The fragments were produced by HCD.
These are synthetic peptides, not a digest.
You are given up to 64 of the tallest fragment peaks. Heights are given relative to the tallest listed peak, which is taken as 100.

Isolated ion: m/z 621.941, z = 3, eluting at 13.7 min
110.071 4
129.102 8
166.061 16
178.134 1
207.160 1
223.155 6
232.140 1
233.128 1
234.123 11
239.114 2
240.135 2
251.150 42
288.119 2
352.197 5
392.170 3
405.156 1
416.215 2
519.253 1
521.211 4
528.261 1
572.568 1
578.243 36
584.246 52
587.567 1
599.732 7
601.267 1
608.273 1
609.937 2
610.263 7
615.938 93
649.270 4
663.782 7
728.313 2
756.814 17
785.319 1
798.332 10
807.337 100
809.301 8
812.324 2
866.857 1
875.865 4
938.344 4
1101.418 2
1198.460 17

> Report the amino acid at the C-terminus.
Arginine [R].

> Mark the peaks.
232.140 = y2+ +GR, 392.170 = y3+ +C[Carbamidomethyl], 521.211 = y4+ +E, 649.270 = y5+ +Q, 809.301 = y6+ +C[Carbamidomethyl], 405.156 = y6++, 938.344 = y7+ +E, 1198.460 = y9+ +PY, 599.732 = y9++, 663.782 = y10++ +K, 756.814 = y12++ +GE, 807.337 = y13++ +T, 875.865 = y14++ +H, 584.246 = y14+++, 251.150 = b2+ +IH, 352.197 = b3+ +T, 528.261 = b9++, 608.273 = b10++ +C[Carbamidomethyl], 798.332 = y13-H2O++, 866.857 = y14-H2O++, 519.253 = b9-H2O++, 223.155 = a2+, 615.938 = precursor-H2O+++, 239.114 = int. HT, 288.119 = int. TGE, 416.215 = int. TGEK, 110.071 = imm H

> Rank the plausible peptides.
- IHTGEKPYEC[Carbamidomethyl]QEC[Carbamidomethyl]GR, probability 99%